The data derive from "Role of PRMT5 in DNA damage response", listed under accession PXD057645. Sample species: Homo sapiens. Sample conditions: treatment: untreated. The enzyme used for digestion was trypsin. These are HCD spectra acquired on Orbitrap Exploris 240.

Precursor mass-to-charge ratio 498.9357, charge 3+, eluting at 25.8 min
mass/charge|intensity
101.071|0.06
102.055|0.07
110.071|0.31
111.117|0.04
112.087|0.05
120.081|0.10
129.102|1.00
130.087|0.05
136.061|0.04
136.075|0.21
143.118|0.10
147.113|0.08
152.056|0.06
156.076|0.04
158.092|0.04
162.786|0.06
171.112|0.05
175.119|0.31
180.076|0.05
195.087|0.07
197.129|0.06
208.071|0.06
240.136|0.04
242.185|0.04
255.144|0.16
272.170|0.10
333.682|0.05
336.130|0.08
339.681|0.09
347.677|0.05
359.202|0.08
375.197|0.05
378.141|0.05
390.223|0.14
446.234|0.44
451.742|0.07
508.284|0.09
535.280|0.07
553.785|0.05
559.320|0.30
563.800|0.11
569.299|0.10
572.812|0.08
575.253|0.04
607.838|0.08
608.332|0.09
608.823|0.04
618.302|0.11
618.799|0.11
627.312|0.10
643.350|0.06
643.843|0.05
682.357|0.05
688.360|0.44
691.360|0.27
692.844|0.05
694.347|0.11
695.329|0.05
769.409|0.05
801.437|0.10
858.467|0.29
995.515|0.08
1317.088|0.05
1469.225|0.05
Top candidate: LKEEHGIELSSPR [99%]
PTMs: none
Theoretical neutral mass: 1493.7838 Da
Mass error: +1.0 ppm
Bonds covered: 11 of 12
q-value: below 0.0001
Residues whose order the peaks leave open: none
Assigned peaks:
imm(E) 102.055
imm(H) 110.071
imm(R-NH3) 112.087
int. GI-CO 143.118
y1-NH3 158.092
int. GI 171.112
y1 175.119
int. HG 195.087
b2 242.185
y2-NH3 255.144
y2 272.170
b6++ 347.677
y3 359.202
y4 446.234
y10-H2O++ 553.785
y5 559.320
y11-H2O++ 618.302
y11-NH3++ 618.799
y11++ 627.312
y12-H2O++ 682.357
y6 688.360
y12++ 691.360
b6 694.347
y7 801.437
y8 858.467
y9 995.515